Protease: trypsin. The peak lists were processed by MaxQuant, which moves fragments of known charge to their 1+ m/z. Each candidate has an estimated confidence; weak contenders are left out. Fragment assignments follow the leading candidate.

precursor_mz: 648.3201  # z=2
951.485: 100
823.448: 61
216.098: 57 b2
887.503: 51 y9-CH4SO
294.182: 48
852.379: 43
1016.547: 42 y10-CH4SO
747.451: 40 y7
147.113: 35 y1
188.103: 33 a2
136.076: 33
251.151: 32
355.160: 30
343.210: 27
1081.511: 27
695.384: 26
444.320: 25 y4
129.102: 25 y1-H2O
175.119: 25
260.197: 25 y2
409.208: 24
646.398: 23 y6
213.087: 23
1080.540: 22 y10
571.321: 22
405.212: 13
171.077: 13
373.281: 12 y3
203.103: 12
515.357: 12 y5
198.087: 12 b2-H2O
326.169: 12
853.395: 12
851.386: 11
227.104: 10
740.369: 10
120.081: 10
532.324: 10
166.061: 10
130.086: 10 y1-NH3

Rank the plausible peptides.
NTEGM[+15.9949]TMAALLK
Confidence: 99%

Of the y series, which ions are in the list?
y1, y2, y3, y4, y5, y6, y7 and y10.